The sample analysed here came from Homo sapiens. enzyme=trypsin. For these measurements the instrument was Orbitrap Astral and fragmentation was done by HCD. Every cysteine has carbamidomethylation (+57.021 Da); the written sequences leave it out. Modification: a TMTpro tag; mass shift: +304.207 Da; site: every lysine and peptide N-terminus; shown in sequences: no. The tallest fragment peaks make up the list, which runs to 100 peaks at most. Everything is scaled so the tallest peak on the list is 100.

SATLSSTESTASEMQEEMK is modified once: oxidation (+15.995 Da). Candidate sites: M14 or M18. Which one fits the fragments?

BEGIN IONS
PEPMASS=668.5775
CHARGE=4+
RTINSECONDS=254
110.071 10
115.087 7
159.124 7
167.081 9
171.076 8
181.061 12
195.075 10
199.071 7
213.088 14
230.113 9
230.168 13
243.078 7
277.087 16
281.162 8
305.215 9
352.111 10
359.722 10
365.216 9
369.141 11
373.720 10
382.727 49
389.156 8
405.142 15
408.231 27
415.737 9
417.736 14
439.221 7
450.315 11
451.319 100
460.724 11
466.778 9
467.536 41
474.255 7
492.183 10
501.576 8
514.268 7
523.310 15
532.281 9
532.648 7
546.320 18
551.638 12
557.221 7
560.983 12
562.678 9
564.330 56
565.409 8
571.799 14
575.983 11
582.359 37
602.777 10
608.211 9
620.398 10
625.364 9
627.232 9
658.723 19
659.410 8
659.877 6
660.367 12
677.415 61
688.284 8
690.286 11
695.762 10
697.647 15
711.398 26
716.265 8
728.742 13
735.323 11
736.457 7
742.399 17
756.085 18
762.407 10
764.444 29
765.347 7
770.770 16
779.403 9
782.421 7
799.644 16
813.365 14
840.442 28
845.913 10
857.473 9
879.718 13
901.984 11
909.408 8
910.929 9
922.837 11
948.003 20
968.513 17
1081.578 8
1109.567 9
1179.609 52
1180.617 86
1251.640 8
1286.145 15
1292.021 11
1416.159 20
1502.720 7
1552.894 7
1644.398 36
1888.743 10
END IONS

The modification resides on M14; written in full, SATLSSTESTASEM[Oxidation]QEEMK. y2 at 582.359, y3 at 711.398 and y4 at 840.442 can be matched with the modification on M14, but not with it on M18.

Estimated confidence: very high
Peak assignments: 305.215 (whole tag); 405.142 (int(EM[Oxidation]Q)); 451.319 (y1); 546.320 (b3-H2O); 564.330 (b3); 582.359 (y2); 659.410 (b4-H2O); 677.415 (b4); 711.398 (y3); 764.444 (b5); 840.442 (y4); 968.513 (y5); 1081.578 (b8); 1251.640 (b10-H2O)